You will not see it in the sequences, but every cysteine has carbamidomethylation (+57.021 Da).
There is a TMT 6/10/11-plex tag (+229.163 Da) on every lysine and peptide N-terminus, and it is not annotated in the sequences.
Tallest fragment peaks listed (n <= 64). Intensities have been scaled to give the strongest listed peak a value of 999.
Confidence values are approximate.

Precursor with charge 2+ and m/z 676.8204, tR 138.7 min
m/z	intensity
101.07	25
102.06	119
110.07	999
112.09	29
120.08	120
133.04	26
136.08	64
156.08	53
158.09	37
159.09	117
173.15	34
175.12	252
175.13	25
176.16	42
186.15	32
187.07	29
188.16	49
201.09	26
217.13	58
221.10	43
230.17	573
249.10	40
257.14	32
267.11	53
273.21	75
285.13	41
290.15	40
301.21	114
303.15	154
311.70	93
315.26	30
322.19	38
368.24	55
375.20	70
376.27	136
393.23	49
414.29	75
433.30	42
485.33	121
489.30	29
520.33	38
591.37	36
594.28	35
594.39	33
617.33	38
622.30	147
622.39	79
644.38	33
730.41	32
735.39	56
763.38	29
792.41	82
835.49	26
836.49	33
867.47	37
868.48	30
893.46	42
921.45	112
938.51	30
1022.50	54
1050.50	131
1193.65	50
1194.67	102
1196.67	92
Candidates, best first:
1. YNDLGEEHF 99%
PTMs: only the fixed ones
Chemical formula: C58[13C]4H86N13[15N]O20
Precursor mass error: +1.1 ppm
Matched intensity: 51%
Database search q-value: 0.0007
Protein match: Albumin (ALB, P49822)
Protein's organism: Canis lupus
Observed mass: 1351.626 Da
Order taken from the database: N2-D3
Ion assignments:
ion	m/z
y2+	303.15
b1+	393.23
b3+	622.30
b4+	735.39
b5+	792.41
b6+	921.45
b7+	1050.50
b8++	594.28
y2-H2O+	285.13
a6+	893.46
a7+	1022.50
Imm-E	102.06
Imm-H	110.07
Imm-F	120.08
Imm-Y	136.08
cleaved tag	230.17

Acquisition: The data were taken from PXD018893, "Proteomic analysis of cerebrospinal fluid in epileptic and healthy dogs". Origin (species): Canis lupus familiaris. Cerebrospinal fluid proteomes of healthy dogs, dogs with idiopathic epilepsy with or without antiepileptic medication, and dogs with seizures due to structural brain abnormalities were compared. Individual samples were TMT-labelled and multiplexed with a pooled internal standard. Digestion: trypsin. The mass spectrometer used for acquisition was Q Exactive Plus.